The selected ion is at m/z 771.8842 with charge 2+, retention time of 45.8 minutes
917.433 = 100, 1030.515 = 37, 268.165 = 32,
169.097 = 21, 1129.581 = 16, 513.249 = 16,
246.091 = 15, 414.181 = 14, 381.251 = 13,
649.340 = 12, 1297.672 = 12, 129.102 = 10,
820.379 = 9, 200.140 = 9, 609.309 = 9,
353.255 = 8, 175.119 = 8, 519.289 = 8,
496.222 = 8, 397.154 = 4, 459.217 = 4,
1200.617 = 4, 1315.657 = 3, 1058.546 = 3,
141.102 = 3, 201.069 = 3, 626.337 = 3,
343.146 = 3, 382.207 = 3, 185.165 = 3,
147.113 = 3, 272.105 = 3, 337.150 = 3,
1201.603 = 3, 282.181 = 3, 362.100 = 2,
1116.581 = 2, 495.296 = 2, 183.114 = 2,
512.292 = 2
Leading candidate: MNPAVLPGEDSGSIR (0.98)
Modified residues: none; Molecular formula: C64H107N19O23S; Monoisotopic mass: 1541.7508 Da; Precursor error: +2.0 ppm; Explained intensity: 85%; Cleavages seen: 8 of 14; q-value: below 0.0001; Protein: Amino acid adenylation domain (Pden_0838, A1B0A6); Location: 317-331; Observed mass: 1541.754 Da; Order not shown by the fragments: M1-N2, G8-D10, S11-I14
Labelled peaks:
ion	m/z
y1	175.119
y5	519.289
y8	820.379
y9	917.433
y9++	459.217
y10	1030.515
y11	1129.581
y12	1200.617
y13	1297.672
y13++	649.340
b2	246.091
b3	343.146
b4	414.181
b5	513.249
b6	626.337
b4-NH3	397.154
b5-NH3	496.222
b6-NH3	609.309
PA-CO internal	141.102
PA internal	169.097
PAV internal	268.165
PAVL internal	381.251
NPAV internal	382.207

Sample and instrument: The biological source of the sample is Paracoccus denitrificans SD1. Experimental condition: material: cells. Proteins were proteolysed with trypsin. Spectra were recorded on Orbitrap Exploris 480 using HCD fragmentation.